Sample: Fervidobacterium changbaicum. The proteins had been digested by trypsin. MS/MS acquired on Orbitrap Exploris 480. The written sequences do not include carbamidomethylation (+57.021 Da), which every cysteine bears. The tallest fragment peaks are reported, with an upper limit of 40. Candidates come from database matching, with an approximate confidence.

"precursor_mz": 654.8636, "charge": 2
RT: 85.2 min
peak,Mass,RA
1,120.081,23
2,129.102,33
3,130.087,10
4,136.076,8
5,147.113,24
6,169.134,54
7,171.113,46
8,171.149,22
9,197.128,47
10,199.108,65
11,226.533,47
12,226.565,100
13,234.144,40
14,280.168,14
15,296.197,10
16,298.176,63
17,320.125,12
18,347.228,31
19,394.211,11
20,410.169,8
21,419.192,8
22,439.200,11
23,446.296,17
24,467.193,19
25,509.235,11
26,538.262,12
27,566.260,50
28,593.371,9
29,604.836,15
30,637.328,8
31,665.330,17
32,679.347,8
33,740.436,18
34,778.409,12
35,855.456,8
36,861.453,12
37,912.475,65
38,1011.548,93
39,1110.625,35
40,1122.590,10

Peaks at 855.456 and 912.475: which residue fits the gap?
The spacing of 57.019 matches glycine (G), whose residue mass is 57.021.

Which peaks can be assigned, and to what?
y1 147.113, y2 234.144, y3 347.228, y4 446.296, y5 593.371, y6 740.436, y7 855.456, y8 912.475, y9 1011.548, y10 1110.625, b2 199.108, b3 298.176, y1-H2O 129.102, y1-NH3 130.087, b3-H2O 280.168, a2 171.113, int(PV-CO) 169.134, int(PV) 197.128, int(PVV) 296.197, int(GDF) 320.125, int(FFV) 394.211, int(DFF) 410.169, int(VGDF) 419.192, int(GDFF) 467.193, int(DFFV) 509.235, F immonium 120.081

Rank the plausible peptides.
TPVVGDFFVISK
Confidence: confident, 99%

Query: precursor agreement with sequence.
Against the calculated m/z of 654.8635, the error is +0.1 ppm.